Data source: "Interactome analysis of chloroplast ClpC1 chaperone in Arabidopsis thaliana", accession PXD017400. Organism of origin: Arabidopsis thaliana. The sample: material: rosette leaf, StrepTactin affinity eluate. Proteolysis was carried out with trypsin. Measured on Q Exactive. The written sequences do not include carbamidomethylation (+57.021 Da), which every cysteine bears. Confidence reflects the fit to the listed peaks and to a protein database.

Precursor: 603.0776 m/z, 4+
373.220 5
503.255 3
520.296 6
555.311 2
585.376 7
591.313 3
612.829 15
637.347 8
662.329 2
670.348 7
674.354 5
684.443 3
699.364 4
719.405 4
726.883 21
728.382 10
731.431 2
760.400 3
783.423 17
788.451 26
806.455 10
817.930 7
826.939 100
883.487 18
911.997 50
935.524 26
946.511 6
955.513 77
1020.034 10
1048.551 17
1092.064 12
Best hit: LLSGESGISLIDRFDASKFPTR
Match probability: 99%
Elemental formula: C107H173N29O34
Calculated monoisotopic mass: 2408.2700 Da
Mass error: +4.7 ppm
Intensity explained: 89%
Residues the ladder does not order: R13-D15, A16-K18, P20-R22
Interpreted peaks: 373.220 (y3) | 520.296 (y4) | 806.455 (y7) | 612.829 (y10 2+) | 670.348 (y11 2+) | 726.883 (y12 2+) | 783.423 (y13 2+) | 826.939 (y14 2+) | 883.487 (y15 2+) | 911.997 (y16 2+) | 955.513 (y17 2+) | 637.347 (y17 3+) | 1020.034 (y18 2+) | 1048.551 (y19 2+) | 699.364 (y19 3+) | 1092.064 (y20 2+) | 728.382 (y20 3+) | 503.255 (y4-NH3) | 788.451 (y7-H2O) | 817.930 (y14-H2O 2+) | 946.511 (y17-H2O 2+)